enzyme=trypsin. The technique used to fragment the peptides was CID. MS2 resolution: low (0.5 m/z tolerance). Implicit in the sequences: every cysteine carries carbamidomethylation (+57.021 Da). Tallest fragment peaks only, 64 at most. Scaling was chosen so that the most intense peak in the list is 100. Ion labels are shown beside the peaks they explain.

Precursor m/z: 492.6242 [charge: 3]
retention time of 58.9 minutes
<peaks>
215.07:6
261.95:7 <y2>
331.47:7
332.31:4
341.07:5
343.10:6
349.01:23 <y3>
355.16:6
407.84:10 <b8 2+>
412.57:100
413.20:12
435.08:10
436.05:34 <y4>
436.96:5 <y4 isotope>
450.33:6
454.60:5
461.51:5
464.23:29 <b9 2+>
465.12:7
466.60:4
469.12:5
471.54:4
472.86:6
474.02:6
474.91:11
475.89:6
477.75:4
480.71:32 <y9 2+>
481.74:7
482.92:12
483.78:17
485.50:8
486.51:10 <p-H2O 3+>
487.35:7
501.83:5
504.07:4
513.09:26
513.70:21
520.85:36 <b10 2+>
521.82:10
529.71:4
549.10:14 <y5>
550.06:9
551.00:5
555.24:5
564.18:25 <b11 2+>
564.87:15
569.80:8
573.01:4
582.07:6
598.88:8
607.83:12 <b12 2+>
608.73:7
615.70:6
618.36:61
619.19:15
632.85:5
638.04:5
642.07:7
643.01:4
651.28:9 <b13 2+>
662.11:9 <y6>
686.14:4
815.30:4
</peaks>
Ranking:
* KSGPFLAIIISSSR, 98%
PTMs: none | Elemental formula: C67H114N18O19 | Monoisotopic mass: 1474.8508 Da | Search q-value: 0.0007 | Specificity: one end was not made by the enzyme